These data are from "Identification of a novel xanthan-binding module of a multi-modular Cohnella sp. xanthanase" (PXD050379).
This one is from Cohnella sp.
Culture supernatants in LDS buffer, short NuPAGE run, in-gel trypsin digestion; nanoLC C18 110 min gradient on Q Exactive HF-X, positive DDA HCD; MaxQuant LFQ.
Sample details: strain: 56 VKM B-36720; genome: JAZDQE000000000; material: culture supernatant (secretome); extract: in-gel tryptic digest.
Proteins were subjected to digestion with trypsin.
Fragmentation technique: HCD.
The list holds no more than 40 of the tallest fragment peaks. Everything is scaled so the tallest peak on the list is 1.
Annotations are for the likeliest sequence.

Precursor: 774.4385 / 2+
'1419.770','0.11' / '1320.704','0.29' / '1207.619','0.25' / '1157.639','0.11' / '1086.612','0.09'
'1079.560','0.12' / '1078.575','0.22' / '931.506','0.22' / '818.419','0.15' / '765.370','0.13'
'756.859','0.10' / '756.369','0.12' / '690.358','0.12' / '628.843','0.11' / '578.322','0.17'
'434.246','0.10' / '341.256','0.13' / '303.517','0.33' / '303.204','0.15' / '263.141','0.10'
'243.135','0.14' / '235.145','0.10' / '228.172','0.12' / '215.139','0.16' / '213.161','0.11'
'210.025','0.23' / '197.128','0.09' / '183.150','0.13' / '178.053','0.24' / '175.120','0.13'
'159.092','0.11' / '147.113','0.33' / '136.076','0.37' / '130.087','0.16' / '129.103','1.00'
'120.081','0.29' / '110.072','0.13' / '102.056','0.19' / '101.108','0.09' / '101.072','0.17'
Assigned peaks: 147.113 y1 +K; 303.204 y3 +GV; 434.246 y4 +M; 690.358 y6 +QQ; 818.419 y7 +Q; 931.506 y8 +L; 1078.575 y9 +F; 1207.619 y10 +E; 1320.704 y11 +I; 1419.770 y12 +V; 228.172 b2 +KV; 341.256 b3 +I; 129.103 y1-H2O; 130.087 y1-NH3; 101.108 a1; 101.072 imm(Q); 102.056 imm(E); 120.081 imm(F)
Candidates:
#1 KVIEFLQQQMGVK: 99%
Modified residues: none
Error: +5.4 ppm
Matched intensity: 55%
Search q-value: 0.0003
Protein match: Isocitrate dehydrogenase [NADP] (icd, A0ABT6TD27)
Precursor neutral mass: 1546.862 Da
Order not fixed by the main ion series: G11-V12